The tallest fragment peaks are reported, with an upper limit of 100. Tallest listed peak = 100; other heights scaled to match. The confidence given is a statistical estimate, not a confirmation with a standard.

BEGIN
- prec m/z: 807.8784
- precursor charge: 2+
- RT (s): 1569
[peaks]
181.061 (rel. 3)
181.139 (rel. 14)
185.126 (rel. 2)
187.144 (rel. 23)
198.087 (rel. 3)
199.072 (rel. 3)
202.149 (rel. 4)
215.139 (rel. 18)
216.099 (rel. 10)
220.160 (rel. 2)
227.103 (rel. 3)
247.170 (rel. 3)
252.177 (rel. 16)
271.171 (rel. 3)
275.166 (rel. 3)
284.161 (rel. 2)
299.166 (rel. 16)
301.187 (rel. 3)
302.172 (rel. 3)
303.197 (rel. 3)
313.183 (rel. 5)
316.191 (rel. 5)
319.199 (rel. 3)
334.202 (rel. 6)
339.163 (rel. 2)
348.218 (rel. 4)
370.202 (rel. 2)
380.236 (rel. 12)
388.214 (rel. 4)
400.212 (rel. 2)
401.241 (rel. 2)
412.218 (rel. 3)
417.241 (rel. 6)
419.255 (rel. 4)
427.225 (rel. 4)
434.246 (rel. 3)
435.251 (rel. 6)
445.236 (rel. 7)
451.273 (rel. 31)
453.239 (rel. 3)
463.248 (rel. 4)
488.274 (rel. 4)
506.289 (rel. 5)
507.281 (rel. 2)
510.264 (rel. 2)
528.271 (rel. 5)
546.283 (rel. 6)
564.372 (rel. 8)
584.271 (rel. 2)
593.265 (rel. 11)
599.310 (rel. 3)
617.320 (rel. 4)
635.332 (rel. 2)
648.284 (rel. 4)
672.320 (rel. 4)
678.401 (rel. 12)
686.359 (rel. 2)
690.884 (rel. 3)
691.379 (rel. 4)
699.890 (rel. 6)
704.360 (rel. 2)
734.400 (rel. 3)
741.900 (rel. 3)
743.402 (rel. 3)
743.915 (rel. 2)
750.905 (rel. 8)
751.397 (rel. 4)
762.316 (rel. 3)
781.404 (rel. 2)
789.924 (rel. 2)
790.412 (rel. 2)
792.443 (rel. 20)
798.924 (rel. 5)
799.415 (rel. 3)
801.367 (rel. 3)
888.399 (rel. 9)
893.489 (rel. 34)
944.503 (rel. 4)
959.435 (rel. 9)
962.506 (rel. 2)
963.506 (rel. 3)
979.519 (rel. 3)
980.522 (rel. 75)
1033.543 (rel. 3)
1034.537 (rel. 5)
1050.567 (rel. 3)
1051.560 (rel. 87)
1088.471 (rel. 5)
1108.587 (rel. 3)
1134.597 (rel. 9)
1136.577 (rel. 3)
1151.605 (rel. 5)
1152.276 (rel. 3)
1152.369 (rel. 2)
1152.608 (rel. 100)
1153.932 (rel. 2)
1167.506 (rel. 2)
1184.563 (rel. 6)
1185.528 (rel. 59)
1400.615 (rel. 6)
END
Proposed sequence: TLSQPEASETEEQR[+10.0083], 99%
Molecular formula: C58[13C]6H105N15[15N]4O29 | Calculated monoisotopic mass: 1613.7408 Da | Error: +0.9 ppm | Explained intensity: 20% | Backbone bonds with an ion: 10 of 13 | From protein: Centrosomal protein of 72 kDa (CEP72, Q9P209) | Position in protein: 380-393 | Precursor neutral mass: 1613.742 Da
Ions assigned: 1185.528 y10, 187.144 a2, 215.139 b2, 593.265 y10++, 959.435 y8, 888.399 y7, 1400.615 y12, 313.183 y2, 1088.471 y9, 648.284 y11-H2O++, 672.320 y5, 412.218 b4-H2O, 302.172 b3, 801.367 y6, 1167.506 y10-H2O, 284.161 b3-H2O, 510.264 b5-NH3, 185.126 y1, 584.271 y10-H2O++

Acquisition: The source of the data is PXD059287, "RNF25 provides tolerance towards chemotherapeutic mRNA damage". Origin (species): Homo sapiens. Sample details: strain: HAP1; material: cells; dose: 5 µM; time: 4 hours; extract: diGly (ubiquitin remnant) peptide enrichment. Proteolysis was carried out with trypsin. The instrument in this experiment was Q Exactive Plus; ions were fragmented by HCD.